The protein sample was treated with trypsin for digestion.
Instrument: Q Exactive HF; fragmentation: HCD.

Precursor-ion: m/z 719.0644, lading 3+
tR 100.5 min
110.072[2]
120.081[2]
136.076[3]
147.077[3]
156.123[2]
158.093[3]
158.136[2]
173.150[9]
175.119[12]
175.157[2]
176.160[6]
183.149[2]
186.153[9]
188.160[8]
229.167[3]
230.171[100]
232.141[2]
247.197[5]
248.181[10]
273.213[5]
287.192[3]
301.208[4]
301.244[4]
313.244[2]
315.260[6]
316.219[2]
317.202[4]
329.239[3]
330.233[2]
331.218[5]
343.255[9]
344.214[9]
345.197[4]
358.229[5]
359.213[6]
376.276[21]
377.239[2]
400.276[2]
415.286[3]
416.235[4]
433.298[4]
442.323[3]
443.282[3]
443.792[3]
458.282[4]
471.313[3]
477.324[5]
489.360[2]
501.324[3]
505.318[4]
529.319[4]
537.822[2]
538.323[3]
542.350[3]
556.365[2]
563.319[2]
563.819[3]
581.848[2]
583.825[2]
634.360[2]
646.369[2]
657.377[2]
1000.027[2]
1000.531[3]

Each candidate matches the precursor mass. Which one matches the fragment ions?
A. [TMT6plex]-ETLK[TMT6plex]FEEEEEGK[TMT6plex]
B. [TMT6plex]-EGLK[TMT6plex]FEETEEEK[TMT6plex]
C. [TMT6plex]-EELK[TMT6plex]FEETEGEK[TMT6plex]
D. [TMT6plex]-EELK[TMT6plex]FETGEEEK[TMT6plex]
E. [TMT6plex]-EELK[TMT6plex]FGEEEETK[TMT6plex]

The answer is B. Ion types: b and y; matched: 3 for A, 9 for B, 3 for C, 4 for D and 5 for E.

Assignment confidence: almost certain, 99%
Identified fragments:
120.081,imm F
230.171,whole tag
331.218,a1
359.213,b1
376.276,y1
416.235,b2
443.792,b4^2
501.324,a3
505.318,y2
529.319,b3
581.848,b6^2
634.360,y3
646.369,b7^2